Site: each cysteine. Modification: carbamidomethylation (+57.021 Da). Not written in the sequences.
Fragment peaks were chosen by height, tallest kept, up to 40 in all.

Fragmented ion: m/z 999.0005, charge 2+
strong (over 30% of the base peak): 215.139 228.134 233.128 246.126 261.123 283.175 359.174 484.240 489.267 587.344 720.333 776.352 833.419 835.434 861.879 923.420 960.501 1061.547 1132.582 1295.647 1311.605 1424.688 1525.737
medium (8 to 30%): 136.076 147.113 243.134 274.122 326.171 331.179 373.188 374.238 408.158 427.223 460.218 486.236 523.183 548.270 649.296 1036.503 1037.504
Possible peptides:
- AVGMLTEYATGSDLVDQVK: 99%
Mods: none | Formula: C86H141N21O31S | Calculated mass: 1995.9823 Da | Matched intensity: 40% | Bond coverage: 11 of 18 | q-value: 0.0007 | From protein: Light-harvesting complex-like protein OHP2, chloroplastic (OHP2, Q9FEC1) | Measured neutral mass: 1995.986 Da | Residues the ladder does not order: A1-G3, G11-V15, Q17-V18
Fragment assignments:
136.076 → immonium Y
147.113 → y1
228.134 → b3
331.179 → a4
359.174 → b4
374.238 → y3
489.267 → y4
960.501 → y9
1037.504 → b10
1061.547 → y10
1132.582 → y11
1295.647 → y12
1424.688 → y13
1525.737 → y14

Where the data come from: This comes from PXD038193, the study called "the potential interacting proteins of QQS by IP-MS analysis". Sample species: Arabidopsis thaliana. Sample details: material: anthers; time: flower stage 12-15; genotype: QQS overexpression (35S:QQS-Flag); extract: anti-FLAG immunoprecipitation. The digest was prepared with trypsin. Measured on LTQ (HCD).